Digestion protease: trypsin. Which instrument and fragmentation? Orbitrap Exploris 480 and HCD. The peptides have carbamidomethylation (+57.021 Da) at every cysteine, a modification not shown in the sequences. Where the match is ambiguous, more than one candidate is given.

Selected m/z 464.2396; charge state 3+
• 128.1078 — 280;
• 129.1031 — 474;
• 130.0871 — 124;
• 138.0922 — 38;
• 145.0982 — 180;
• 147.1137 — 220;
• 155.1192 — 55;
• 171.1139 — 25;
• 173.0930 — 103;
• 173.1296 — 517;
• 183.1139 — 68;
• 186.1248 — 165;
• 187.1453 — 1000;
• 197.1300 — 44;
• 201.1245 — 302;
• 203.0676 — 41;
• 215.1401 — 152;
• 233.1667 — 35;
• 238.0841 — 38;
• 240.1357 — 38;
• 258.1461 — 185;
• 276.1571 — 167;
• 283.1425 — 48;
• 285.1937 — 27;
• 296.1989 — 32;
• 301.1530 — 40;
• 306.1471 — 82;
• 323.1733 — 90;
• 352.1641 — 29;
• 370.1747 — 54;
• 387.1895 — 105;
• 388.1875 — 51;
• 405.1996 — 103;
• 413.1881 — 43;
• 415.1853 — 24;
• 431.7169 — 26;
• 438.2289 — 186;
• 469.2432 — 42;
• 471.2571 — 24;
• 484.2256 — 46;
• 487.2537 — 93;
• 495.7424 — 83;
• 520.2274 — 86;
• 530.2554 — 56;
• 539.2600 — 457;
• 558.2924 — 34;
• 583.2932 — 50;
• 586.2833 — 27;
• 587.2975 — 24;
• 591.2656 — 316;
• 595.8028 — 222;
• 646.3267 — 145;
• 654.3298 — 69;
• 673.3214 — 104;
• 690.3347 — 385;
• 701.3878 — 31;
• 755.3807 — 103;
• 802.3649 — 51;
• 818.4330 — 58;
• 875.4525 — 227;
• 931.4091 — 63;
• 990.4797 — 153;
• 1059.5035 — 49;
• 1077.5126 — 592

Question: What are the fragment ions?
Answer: 147.1137: y1 +K, 276.1571: y2 +E, 405.1996: y3 +E, 520.2274: y4 +D, 591.2656: y5 +A, 690.3347: y6 +V, 818.4330: y7 +K, 875.4525: y8 +G, 438.2289: y8++, 990.4797: y9 +D, 495.7424: y9++, 1077.5126: y10 +S, 539.2600: y10++, 595.8028: y11++ +I, 646.3267: y12++ +T, 201.1245: b2 +VT, 701.3878: b7, 129.1031: y1-H2O, 130.0871: y1-NH3, 258.1461: y2-H2O, 387.1895: y3-H2O, 1059.5035: y10-H2O, 530.2554: y10-H2O++, 183.1139: b2-H2O, 296.1989: b3-H2O, 173.1296: a2, 171.1139: internal VA, 186.1248: internal GK, 187.1453: internal TI-CO, 197.1300: internal TI-H2O, 203.0676: internal SD, 215.1401: internal TI, 285.1937: internal GKV, 301.1530: internal DGK, 388.1875: internal SDGK, 415.1853: internal VADE

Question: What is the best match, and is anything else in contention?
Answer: VTISDGKVADEEK
Confidence: high, 99%
Other contenders: none close

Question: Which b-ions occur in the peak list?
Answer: b2 and b7.

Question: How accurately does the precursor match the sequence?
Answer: Referenced to the computed m/z of 464.2402, the error is -1.3 ppm.

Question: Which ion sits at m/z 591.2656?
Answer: m/z 591.2656 is labelled y5, which refers to the last 5 residues (ADEEK), charge 1+.

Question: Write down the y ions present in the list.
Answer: y1, y2, y3, y4, y5, y6, y7, y8, y9, y10, y11 and y12.